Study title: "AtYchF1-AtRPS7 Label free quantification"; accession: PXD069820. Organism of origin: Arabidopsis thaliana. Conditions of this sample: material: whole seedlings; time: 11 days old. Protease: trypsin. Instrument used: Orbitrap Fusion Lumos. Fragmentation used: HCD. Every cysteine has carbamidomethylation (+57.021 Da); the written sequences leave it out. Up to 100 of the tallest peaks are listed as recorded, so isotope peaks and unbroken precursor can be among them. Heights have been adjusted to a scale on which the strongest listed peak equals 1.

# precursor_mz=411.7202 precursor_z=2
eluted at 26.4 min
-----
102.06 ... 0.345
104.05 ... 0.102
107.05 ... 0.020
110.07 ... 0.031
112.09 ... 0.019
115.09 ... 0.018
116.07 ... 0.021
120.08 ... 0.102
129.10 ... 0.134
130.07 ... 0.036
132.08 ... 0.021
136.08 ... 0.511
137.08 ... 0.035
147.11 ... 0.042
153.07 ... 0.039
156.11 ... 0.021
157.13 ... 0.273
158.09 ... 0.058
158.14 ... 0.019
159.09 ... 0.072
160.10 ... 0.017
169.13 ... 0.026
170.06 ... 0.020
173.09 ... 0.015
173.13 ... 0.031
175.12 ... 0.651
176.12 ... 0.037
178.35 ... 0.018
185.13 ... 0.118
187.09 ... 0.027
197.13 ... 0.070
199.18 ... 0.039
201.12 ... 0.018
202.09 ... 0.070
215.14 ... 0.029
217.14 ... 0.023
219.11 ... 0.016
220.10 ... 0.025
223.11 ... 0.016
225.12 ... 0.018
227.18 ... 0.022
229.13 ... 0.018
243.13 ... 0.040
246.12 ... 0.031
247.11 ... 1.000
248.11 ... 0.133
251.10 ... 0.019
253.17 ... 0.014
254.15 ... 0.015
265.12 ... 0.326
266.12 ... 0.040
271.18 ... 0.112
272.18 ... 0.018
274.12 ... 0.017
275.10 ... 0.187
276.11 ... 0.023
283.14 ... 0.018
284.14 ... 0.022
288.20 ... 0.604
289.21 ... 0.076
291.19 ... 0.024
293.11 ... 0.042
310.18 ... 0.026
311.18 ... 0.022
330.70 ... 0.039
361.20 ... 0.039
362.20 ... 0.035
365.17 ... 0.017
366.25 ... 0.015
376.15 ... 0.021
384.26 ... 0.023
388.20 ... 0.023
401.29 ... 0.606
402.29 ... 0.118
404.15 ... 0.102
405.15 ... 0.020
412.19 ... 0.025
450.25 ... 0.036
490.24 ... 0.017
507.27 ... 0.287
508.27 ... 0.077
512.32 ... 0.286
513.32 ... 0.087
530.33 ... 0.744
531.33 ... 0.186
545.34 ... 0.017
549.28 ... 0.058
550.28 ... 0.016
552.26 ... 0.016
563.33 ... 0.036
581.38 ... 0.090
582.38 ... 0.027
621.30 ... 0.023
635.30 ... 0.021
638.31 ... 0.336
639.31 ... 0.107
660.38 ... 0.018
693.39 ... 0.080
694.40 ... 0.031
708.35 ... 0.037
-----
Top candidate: ALMGGFAR
P(correct): 0.95
Modifications: none; Molecular formula: C36H59N11O9S; Calculated monoisotopic mass: 821.4218 Da; Precursor error: +4.9 ppm; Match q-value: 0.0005; Protein match: ATP synthase epsilon chain, chloroplastic (atpE, P09468); Position in protein: 61-68; Species: Arabidopsis thaliana; Measured neutral mass: 821.426 Da; Peptide ends: one end was not made by the enzyme
Explained peaks:
- 175.12: y1
- 638.31: y6
- 507.27: y5
- 157.13: a2
- 185.13: b2
- 639.31: y6 13C
- 120.08: imm. F
- 104.05: imm. M
- 508.27: y5 13C
- 158.09: y1-NH3
- 176.12: y1 13C
- 450.25: y4
- 158.14: a2 13C
- 112.09: imm. R-NH3
- 229.13: y2-NH3
- 490.24: y5-NH3